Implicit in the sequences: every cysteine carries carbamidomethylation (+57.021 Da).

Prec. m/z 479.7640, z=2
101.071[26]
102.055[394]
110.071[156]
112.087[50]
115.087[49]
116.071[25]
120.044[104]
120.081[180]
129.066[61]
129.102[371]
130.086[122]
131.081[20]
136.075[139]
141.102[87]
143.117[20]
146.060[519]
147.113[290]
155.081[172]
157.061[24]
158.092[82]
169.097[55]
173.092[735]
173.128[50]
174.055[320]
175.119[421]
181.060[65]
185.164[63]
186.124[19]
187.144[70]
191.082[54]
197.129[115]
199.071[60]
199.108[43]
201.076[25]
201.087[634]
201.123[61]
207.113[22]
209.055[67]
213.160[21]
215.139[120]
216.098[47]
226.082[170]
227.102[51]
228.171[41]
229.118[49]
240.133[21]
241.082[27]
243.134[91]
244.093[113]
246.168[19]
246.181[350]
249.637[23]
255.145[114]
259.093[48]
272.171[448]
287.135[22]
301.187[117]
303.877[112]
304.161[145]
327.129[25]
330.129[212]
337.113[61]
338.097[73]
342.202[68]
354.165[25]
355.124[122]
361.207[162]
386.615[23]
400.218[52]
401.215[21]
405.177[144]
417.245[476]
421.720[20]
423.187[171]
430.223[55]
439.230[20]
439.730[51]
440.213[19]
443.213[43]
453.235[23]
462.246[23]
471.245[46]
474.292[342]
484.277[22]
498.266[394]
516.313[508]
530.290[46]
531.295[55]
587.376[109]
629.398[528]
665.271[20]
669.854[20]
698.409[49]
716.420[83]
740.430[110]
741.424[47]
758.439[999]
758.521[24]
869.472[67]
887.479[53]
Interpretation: AEELVLER
ID confidence: secure
Precursor mass error: +0.4 ppm
Matched intensity: 42%
Cleavages seen: 7 of 7
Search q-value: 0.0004
From protein: Protein-glutamine gamma-glutamyltransferase 2 (TGM2, P21980)
Neutral mass: 957.513 Da
Residues the ladder does not order: none
Marked peaks: 102.055 (imm(E)), 112.087 (imm(R-NH3)), 158.092 (y1-NH3), 173.092 (a2), 175.119 (y1), 201.087 (b2), 287.135 (y2-NH3), 304.161 (y2), 330.129 (b3), 342.202 (int. ELV), 400.218 (y3-NH3), 417.245 (y3), 443.213 (b4), 471.245 (parent-NH3++), 516.313 (y4), 629.398 (y5), 740.430 (y6-H2O), 758.439 (y6), 869.472 (y7-H2O), 887.479 (y7)

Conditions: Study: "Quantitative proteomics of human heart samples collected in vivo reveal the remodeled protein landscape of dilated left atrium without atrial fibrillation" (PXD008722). Organism of origin: Homo sapiens. Conditions of this sample: material: right atrium biopsy; clinical group: mitral valve regurgitation; fraction: 8. The digesting enzyme was trypsin. The spectra come from Q Exactive, and fragmentation was by HCD.